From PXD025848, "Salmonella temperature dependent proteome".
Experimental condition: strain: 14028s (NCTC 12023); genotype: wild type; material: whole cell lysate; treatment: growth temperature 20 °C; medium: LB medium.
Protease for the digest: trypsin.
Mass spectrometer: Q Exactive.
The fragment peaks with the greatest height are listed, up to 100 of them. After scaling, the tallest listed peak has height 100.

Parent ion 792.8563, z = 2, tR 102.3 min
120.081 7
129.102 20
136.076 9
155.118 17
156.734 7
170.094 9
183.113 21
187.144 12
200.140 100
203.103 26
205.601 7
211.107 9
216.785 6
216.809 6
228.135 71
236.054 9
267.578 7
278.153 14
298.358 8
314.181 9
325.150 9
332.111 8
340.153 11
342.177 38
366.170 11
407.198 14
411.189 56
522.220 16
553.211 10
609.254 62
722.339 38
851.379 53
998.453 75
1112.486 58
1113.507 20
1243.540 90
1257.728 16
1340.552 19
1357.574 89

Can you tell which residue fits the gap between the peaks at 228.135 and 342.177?
The gap equals 114.042 and corresponds to asparagine (N), which has a residue mass of 114.043.

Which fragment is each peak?
120.081	Imm-F
129.102	y1-H2O
200.140	a2
211.107	b2-NH3
228.135	b2
278.153	y2
314.181	a3
325.150	b3-NH3
332.111	SDE internal
342.177	b3
407.198	y3
522.220	y4
609.254	y5
722.339	y6
851.379	y7
998.453	y8
1112.486	y9
1243.540	y10
1340.552	y11-NH3
1357.574	y11

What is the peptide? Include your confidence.
NLNMNFELSDEMK
Conf.: 99%